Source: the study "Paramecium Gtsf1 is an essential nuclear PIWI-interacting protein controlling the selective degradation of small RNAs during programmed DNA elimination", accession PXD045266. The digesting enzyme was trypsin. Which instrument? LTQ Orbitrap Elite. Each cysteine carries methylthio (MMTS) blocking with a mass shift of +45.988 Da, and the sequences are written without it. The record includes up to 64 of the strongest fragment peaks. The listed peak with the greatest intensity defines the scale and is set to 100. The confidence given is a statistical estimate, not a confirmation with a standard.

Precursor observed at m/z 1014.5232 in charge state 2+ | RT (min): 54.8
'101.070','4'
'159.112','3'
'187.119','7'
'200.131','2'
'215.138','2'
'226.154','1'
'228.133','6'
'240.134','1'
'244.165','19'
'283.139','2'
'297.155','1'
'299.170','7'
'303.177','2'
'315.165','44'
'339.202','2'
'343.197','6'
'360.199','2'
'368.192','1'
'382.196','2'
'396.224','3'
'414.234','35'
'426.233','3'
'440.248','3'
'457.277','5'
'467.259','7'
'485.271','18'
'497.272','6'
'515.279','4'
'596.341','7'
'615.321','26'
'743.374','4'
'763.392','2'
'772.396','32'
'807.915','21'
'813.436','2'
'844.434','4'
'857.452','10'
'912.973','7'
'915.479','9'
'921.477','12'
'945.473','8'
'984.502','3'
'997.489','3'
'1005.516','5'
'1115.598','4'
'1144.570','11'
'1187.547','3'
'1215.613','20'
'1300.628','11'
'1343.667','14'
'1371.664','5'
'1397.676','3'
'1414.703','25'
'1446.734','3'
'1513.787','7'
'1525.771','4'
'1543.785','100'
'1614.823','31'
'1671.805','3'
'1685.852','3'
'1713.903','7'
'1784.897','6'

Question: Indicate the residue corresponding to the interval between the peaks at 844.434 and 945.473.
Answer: Observed 101.039, residue mass 101.048, matched to threonine (T).

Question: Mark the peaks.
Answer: imm(Q) 101.070; b2 215.138; int(VAQ) 299.170; y2 303.177; b3 343.197; y3 360.199; b4-18 396.224; b4 414.234; b5-18 497.272; b5 515.279; b6-18 596.341; y6 615.321; y7 743.374; y16^2 807.915; b8 813.436; y8 844.434; y9 945.473; p-18^2 1005.516; y11 1144.570; y12 1215.613; y13 1343.667; y14-17 1397.676; y14 1414.703; y15 1513.787; y16 1614.823; y17 1685.852

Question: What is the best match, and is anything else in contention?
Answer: TIQATVAQAQATTQPSAGQR
Est. probability: 0.99
Competing matches: nothing close
Likely also present: SVQVAPTETTVGKDEELPK/2 at m/z 1014.53, with y2 244.165; b3 315.165; b5 485.271; y8 915.479; y10 1115.598; y13 1446.734; y14 1543.785; b16 1671.805; b17 1784.897